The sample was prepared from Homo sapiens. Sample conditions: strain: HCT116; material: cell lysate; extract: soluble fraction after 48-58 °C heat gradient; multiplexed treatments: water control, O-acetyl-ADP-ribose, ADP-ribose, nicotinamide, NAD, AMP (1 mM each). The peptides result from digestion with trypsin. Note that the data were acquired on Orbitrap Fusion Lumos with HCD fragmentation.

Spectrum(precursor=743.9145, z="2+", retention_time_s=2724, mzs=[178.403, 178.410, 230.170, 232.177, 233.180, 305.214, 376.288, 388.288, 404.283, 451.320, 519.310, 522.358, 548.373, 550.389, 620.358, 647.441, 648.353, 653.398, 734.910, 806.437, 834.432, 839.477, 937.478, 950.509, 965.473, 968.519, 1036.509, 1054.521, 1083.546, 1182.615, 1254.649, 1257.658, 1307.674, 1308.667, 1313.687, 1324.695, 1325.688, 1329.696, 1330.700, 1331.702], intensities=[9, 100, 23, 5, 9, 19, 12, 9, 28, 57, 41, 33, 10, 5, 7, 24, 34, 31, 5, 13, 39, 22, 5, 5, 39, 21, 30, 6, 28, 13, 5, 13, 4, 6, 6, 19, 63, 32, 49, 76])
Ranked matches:
1. [TMTpro]-VDEWMAK[TMTpro]: 0.99
Molecular formula: C55[13C]14H109N11[15N]4O18S | Theoretical neutral mass: 1485.8147 Da | Matched intensity: 49% | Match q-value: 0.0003 | Protein: ERI1 exoribonuclease 3 (ERI3, O43414) | Location: 224-230 | Taxon: Homo sapiens
Annotated peaks: y_1 = 451.320, y_2 = 522.358, y_3 = 653.398, y_4 = 839.477, y_5 = 968.519, y_6 = 1083.546, b_1 = 404.283, b_2 = 519.310, b_3 = 648.353, b_4 = 834.432, b_5 = 965.473, b_6 = 1036.509, y_5-H2O = 950.509, a_1 = 376.288, a_3 = 620.358, a_4 = 806.437, a_5 = 937.478, parent-H2O++ = 734.910, tag ion = 305.214